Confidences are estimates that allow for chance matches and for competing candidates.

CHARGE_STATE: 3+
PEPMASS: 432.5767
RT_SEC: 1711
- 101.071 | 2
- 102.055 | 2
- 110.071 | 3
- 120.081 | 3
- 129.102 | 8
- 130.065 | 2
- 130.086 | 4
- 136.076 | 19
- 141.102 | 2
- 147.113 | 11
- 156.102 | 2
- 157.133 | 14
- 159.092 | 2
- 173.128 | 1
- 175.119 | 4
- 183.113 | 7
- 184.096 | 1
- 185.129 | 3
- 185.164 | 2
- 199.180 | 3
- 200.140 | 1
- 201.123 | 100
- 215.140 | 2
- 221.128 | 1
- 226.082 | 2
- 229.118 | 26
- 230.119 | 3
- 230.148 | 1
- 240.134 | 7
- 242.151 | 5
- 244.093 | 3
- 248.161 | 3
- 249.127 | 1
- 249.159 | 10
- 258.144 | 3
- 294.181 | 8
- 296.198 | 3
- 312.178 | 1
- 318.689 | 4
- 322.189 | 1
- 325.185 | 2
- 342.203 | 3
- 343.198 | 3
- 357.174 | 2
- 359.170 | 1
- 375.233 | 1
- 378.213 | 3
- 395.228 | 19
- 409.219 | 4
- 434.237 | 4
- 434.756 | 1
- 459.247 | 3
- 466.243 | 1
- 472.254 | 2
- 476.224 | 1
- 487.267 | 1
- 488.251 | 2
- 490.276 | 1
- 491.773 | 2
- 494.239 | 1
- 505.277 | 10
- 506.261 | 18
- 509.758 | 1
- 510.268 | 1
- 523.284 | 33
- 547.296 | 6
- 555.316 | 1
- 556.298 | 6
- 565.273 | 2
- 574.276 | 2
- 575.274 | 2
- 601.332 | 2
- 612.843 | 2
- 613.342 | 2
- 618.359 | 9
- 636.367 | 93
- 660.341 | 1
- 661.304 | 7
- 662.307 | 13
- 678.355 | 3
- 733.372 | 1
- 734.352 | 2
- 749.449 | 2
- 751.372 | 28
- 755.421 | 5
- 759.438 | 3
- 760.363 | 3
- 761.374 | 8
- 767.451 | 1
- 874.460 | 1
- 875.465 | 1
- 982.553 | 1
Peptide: ALENLHAIWTK
How sure: strong, 85%
Other candidates: ALENLHIAWTK, very weak, 10%
Modified residues: none; Theoretical neutral mass: 1294.7034 Da; Precursor error: +3.8 ppm; Explained intensity: 21%; Backbone bonds with an ion: 9 of 10; Taxon: Cellulophaga lytica; Measured neutral mass: 1294.708 Da
Assigned peaks, taking the likeliest candidate: 102.055 is imm E | 110.071 is imm H | 129.102 is y1-H2O | 130.086 is y1-NH3 | 147.113 is y1 | 157.133 is a2 | 159.092 is imm W | 185.129 is b2 | 230.148 is y2-H2O | 248.161 is y2 | 378.213 is y6^2 | 434.237 is y3 | 434.756 is y7^2 | 491.773 is y8^2 | 523.284 is b5-H2O | 547.296 is y9-H2O^2 | 556.298 is y9^2 | 601.332 is y5-NH3 | 612.843 is y10^2 | 613.342 is y10^2 13C | 618.359 is y5 | 660.341 is b6-H2O | 678.355 is b6 | 755.421 is y6 | 982.553 is y8

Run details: Organisms in this study: Cellulophaga lytica and Pseudosulfitobacter pseudonitzschiae. The sample: material: cells from agar colonies; medium: RMAR agar (1.2% agar). Digestion of the proteins employed trypsin. For these measurements the instrument was Orbitrap Exploris 480 and fragmentation was done by HCD.